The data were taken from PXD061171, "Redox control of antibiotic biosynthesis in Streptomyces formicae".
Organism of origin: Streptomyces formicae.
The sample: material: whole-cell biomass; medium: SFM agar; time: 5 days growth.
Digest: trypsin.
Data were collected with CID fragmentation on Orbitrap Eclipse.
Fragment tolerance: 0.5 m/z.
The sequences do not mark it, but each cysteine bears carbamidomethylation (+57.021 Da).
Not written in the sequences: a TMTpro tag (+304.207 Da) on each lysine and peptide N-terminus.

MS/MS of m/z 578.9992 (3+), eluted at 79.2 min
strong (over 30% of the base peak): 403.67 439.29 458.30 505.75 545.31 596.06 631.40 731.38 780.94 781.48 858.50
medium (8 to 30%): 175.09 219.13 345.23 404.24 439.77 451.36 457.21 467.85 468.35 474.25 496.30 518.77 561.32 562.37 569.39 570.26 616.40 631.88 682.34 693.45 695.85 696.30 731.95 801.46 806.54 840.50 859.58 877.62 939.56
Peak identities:
b14^2: 780.94
b10^2: 596.06
b6^2: 439.29
b13^2: 731.38
y9: 858.50
b11^2: 631.40
y5: 545.31
y4: 474.25
b4: 693.45
b8^2: 496.30
b7^2: 467.85
b12^2: 695.85
y4-NH3: 457.21
y1: 175.09
y8: 801.46
y6: 616.40
b5: 806.54
y9-H2O: 840.50
b6: 877.62
y3: 345.23
Proposed peptide: FGIALAGGQAAEAVR
How sure: 50%
Close rivals: FGLALAGGQAAEAVR (50%)